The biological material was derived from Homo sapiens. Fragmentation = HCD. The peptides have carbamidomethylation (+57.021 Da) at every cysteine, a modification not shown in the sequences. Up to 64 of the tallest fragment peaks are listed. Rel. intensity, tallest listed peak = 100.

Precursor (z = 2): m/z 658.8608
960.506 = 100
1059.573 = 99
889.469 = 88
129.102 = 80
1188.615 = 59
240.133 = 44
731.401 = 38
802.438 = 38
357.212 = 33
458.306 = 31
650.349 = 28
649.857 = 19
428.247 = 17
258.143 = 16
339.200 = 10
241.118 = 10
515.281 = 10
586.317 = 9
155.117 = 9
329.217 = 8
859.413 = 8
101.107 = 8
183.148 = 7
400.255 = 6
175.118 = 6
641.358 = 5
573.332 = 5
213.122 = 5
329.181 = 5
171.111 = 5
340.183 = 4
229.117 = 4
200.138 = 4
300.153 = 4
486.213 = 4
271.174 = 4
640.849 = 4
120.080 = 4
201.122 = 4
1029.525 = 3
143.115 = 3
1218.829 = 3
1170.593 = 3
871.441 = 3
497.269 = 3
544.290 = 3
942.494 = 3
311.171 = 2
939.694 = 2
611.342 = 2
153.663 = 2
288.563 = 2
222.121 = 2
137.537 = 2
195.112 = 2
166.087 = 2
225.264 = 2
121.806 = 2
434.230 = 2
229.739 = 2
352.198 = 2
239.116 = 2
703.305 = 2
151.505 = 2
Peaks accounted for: [(175.118, "y1 +R"), (458.306, "y4 +GLL"), (573.332, "y5 +D"), (731.401, "y7 +AS"), (802.438, "y8 +A"), (889.469, "y9 +S"), (960.506, "y10 +A"), (1059.573, "y11 +V"), (1188.615, "y12 +E"), (258.143, "b2 +KE"), (357.212, "b3 +V"), (428.247, "b4 +A"), (515.281, "b5 +S"), (586.317, "b6 +A"), (329.181, "b7²⁺ +A"), (859.413, "b9 +SD"), (1029.525, "b11 +GL"), (271.174, "y2-NH3"), (942.494, "y10-H2O"), (240.133, "b2-H2O"), (241.118, "b2-NH3"), (339.200, "b3-H2O"), (340.183, "b3-NH3"), (497.269, "b5-H2O"), (101.107, "a1"), (329.217, "a3"), (400.255, "a4"), (649.857, "precursor-H2O²⁺"), (650.349, "precursor-NH3²⁺"), (143.115, "internal VA-CO"), (171.111, "internal VA"), (201.122, "internal EV-CO"), (229.117, "internal EV"), (300.153, "internal EVA")]
Possible sequences:
1. KEVASAASDGLLR | 0.99
Mods: none
Error: -1.9 ppm
Explained intensity: 81%
Backbone bonds with an ion: 11 of 12
Protein match: Pleckstrin homology domain-containing family O member 2 (PLEKHO2, Q8TD55)
Organism: Homo sapiens
Precursor neutral mass: 1315.707 Da
Order not shown by the fragments: G10-L11